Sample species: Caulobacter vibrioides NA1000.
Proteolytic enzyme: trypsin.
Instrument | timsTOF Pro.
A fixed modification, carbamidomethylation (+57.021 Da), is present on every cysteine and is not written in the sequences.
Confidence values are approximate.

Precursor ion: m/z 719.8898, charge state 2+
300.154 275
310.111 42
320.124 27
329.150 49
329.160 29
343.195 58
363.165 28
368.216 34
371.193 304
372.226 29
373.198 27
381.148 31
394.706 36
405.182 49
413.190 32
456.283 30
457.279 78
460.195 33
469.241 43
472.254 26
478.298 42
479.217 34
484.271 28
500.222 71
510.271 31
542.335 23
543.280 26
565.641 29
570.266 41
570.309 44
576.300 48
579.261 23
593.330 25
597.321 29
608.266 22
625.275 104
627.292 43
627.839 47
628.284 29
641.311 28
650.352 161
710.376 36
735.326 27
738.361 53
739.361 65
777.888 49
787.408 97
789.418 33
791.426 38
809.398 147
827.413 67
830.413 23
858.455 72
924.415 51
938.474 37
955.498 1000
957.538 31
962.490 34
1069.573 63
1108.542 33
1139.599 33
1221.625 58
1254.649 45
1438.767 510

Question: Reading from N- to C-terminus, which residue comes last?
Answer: Residue: lysine (K).

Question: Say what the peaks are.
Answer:
478.298 → y4+
593.330 → y5+
650.352 → y6+
787.408 → y7+
858.455 → y8+
955.498 → y9+
1139.599 → y11+
570.309 → y11++
1254.649 → y12+
300.154 → b3+
371.193 → b4+
484.271 → b5+
789.418 → b8+
1108.542 → b11+
1221.625 → b12+
576.300 → y5-NH3+
938.474 → y9-NH3+
469.241 → y9-H2O++
343.195 → a4+
456.283 → a5+
1438.767 → parent+
320.124 → int. GDF
381.148 → int. AHGD
625.275 → int. PAHGDF

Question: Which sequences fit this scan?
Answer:
* AIDALPAHGDFIAK 99%

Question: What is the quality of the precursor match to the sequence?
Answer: The error is +2.4 ppm, given a calculated m/z of 719.8881.

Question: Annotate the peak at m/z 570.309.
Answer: m/z 570.309 is assigned as y11++, that is, the last 11 residues (ALPAHGDFIAK), charge 2+.

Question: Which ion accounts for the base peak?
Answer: What appears at m/z 955.498 is y9+, namely the last 9 residues (PAHGDFIAK), charge 1+.